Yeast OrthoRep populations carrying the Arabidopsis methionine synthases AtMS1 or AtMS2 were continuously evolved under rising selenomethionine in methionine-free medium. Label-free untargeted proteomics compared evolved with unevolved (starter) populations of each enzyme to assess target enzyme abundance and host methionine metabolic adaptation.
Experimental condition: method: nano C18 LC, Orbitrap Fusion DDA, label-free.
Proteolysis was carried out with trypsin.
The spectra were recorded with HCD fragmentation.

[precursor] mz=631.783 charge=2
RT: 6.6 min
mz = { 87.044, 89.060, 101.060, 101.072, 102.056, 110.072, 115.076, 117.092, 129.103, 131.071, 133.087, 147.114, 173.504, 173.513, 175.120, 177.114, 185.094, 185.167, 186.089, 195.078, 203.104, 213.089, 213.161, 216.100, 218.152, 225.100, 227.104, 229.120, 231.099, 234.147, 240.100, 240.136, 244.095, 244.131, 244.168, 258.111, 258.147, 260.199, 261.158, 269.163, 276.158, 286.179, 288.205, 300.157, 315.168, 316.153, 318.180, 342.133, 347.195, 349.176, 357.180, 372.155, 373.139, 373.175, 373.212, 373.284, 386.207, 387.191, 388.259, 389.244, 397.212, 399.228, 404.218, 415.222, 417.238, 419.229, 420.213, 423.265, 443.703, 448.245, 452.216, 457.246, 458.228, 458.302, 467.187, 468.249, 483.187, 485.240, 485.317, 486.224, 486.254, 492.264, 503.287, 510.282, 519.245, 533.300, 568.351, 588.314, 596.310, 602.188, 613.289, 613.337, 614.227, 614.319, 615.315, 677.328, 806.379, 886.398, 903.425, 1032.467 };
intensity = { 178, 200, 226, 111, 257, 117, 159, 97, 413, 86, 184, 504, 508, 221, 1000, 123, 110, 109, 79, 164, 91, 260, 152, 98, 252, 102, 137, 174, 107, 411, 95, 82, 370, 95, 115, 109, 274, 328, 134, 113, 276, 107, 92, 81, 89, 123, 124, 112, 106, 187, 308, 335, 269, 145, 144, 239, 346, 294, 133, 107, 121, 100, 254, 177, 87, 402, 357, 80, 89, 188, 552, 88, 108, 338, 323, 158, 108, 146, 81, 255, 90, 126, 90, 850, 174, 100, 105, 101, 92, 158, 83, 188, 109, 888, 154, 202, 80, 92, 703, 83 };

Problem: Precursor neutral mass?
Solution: Multiplying (m/z − 1.00728) by 2 gives a neutral mass of 1261.551 Da.

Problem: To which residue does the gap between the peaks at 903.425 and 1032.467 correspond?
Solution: A residue mass of 129.043, that of glutamate (E), matches the observed gap of 129.042.

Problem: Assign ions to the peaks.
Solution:
102.056	a1
129.103	y1-H2O
147.114	y1
203.104	a2
213.089	b2-H2O
231.099	b2
234.147	y2
342.133	b3-H2O
443.703	y8-NH3++
452.216	y8++
677.328	y6
886.398	y8-NH3
903.425	y8
1032.467	y9

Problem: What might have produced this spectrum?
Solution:
* ETEPENNNTSK (confidence 99%)

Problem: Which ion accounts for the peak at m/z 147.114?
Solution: The ion at m/z 147.114 is y1, corresponding to the last residue (K), charge 1+.